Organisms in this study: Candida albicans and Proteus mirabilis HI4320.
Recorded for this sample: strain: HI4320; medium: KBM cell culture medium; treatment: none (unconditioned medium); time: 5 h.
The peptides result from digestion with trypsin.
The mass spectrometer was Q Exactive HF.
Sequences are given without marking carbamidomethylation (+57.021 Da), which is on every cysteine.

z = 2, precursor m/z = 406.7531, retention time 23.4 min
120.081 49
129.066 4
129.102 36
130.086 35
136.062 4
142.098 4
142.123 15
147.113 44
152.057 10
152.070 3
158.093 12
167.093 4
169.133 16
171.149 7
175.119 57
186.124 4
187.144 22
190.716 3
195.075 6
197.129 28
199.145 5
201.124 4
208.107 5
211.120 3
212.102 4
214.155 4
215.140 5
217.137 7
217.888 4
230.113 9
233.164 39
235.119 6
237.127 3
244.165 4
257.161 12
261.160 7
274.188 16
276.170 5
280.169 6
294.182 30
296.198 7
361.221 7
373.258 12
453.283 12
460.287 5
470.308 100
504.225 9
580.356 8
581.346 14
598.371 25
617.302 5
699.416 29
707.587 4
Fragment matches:
| m/z | ion |
|---|---|
| 175.119 | y_1 +R |
| 274.188 | y_2 +V |
| 373.258 | y_3 +V |
| 470.308 | y_4 +P |
| 598.371 | y_5 +Q |
| 699.416 | y_6 +T |
| 215.140 | b_2 +IT |
| 158.093 | y_1-NH3 |
| 257.161 | y_2-NH3 |
| 453.283 | y_4-NH3 |
| 581.346 | y_5-NH3 |
| 197.129 | b_2-H2O |
| 187.144 | a_2 |
| 171.149 | int. VV-CO |
| 199.145 | int. VV |
| 212.102 | int. TQ-H2O |
| 230.113 | int. TQ |
| 296.198 | int. PVV |
Assignment: ITQPVVR (0.99)
Formula: C36H65N11O10; Monoisotopic mass: 811.4916 Da; Precursor mass error: +0.1 ppm; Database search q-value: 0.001; Source protein: Membrane protein (PMI0334, B4EUR6); Species: Proteus mirabilis; Measured neutral mass: 811.492 Da; Order not fixed by the main ion series: none